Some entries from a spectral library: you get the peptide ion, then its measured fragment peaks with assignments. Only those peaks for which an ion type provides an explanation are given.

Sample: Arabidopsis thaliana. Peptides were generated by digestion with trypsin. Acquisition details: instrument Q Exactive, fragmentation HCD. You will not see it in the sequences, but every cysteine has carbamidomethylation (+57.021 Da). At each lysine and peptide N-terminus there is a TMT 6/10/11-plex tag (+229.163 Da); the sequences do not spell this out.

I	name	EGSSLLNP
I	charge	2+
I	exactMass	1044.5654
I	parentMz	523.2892
Mass	I	ion
703.382	100	b5
590.298	66	b4
816.466	42	b6
675.387	33	a5
930.509	22	b7
572.287	18	b4-H2O
116.071	14	y1
685.371	14	b5-H2O
213.087	13	y2-NH3
788.471	10	a6
562.302	9	a4
230.170	9	cleaved tag
503.265	9	b3
230.114	9	y2
359.213	7	b1
228.134	6	int(LN)
212.103	6	y2-H2O
902.513	5	a7
416.234	4	b2
913.488	2	b7-NH3
475.272	2	a3
485.254	1	b3-H2O
Assignment confidence: firm